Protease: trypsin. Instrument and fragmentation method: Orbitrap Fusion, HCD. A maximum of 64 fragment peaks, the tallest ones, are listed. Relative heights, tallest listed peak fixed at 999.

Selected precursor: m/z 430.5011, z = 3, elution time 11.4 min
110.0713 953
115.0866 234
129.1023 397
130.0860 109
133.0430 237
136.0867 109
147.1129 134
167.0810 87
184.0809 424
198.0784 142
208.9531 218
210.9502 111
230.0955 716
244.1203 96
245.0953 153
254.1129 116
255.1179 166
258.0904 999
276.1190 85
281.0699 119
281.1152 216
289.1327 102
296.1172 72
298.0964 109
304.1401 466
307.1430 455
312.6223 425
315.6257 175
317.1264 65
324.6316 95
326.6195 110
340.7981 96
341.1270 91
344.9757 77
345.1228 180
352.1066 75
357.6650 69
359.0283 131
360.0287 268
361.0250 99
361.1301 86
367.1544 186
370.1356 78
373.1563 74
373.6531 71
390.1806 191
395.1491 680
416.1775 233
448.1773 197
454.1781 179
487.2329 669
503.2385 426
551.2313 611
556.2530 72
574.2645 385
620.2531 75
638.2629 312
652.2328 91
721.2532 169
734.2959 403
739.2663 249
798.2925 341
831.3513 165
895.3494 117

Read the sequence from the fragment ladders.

The precursor ion (m/z 430.5011, charge 3+) has a neutral mass of 1288.481 Da.

y series | from C-terminus | start H2O + H+ (19.018):
y1 147.1129: +128.0951 = K
y2 307.1430: +160.0301 = C(+57.02)
y3 454.1781: +147.0351 = M(+15.99)
y4 551.2313: +97.0532 = P
y5 638.2629: +87.0316 = S
y6 798.2925: +160.0296 = C(+57.02)
y7 895.3494: +97.0569 = P
Spacing between the final y ion and MH+: 394.14 = an unread stretch

The b ions, taken from the N-terminus, build up from a proton (1.007):
b2 258.0904: +257.0831 = tentatively C(+57.02) + P, or E + Q, order unknown
b3 395.1491: +137.0587 = H
b5 652.2328: +257.0837 = tentatively C(+57.02) + P, or E + Q, order unknown
b6 739.2663: +87.0335 = S

What the steps support is <257.0831>HPC[Carbamidomethyl]SPM[Oxidation]C[Carbamidomethyl]K; they leave the rest open.

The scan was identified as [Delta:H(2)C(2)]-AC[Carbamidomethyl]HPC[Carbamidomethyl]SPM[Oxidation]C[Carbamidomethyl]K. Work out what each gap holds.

257.0831 Da is [Delta:H(2)C(2)]-AC[Carbamidomethyl], whose residues add up to 257.083.
Its calculated mass is 1288.482 Da, and the precursor gives 1288.481.

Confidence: fairly confident
What each peak is: 258.0904 = b2, 110.0713 = imm(H), 230.0955 = a2, 395.1491 = b3, 487.2329 = y4-CH4SO, 551.2313 = y4, 307.1430 = y2, 734.2959 = y6-CH4SO, 129.1023 = y1-H2O, 574.2645 = y5-CH4SO, 798.2925 = y6, 638.2629 = y5, 739.2663 = b6, 133.0430 = imm(C(cam)), 416.1775 = y7-CH4SO++, 448.1773 = y7++, 390.1806 = y3-CH4SO, 367.1544 = a3, 345.1228 = int PC[Carbamidomethyl]S, 454.1781 = y3, 721.2532 = b6-H2O, 831.3513 = y7-CH4SO, 245.0953 = int PM[Oxidation], 198.0784 = b3++, 147.1129 = y1, 895.3494 = y7, 326.6195 = b5++, 298.0964 = int C[Carbamidomethyl]H, 130.0860 = y1-NH3, 289.1327 = y2-H2O, 244.1203 = y4-CH4SO++, 652.2328 = b5, 361.1301 = b6-H2O++, 276.1190 = y4++, 370.1356 = b6++, 620.2531 = y5-H2O